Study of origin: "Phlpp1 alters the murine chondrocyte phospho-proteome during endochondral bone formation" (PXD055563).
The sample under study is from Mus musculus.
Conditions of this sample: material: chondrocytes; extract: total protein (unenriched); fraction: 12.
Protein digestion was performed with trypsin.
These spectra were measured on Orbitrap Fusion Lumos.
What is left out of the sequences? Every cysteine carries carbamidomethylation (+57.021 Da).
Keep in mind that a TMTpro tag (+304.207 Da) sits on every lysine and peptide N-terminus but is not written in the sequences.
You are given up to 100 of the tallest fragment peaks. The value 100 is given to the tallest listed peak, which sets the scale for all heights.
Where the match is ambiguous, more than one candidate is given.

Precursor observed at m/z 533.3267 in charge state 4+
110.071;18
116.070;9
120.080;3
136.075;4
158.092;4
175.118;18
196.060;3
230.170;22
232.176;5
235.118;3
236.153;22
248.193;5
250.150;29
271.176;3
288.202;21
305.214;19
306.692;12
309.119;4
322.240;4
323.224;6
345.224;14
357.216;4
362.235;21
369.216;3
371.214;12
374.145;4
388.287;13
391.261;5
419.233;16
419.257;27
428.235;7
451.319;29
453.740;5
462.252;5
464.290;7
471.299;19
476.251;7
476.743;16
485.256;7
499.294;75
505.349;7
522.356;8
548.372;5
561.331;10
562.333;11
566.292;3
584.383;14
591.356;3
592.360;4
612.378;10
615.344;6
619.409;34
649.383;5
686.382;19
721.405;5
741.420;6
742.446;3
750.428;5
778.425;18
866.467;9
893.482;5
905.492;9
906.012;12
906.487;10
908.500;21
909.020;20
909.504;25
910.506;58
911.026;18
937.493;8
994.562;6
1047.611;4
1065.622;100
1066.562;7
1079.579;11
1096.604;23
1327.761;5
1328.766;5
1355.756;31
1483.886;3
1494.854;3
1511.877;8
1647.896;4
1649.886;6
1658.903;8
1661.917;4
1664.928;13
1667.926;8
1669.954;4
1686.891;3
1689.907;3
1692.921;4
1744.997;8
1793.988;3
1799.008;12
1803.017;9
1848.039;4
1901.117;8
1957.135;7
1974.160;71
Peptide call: RFEEGVGKPAK (confidence 90%)
Mods: only the fixed ones
Elemental formula: C78[13C]21H163N19[15N]6O25
Share of listed intensity explained: 11%
Cleavages seen: 7 of 10
Source protein: Exocyst complex component 8 (Exoc8, Q6PGF7)
Precursor neutral mass: 2129.278 Da
Peak identities: 451.319 (y1 +K), 522.356 (y2 +A), 619.409 (y3 +P), 369.216 (b3 2+ +RFE), 866.467 (b4 +E), 462.252 (b5 2+ +G), 1079.579 (b7 +VG), 1511.877 (b8 +K), 591.356 (b2-NH3), 1494.854 (b8-NH3), 1483.886 (a8), 120.080 (immonium F), 305.214 (intact tag)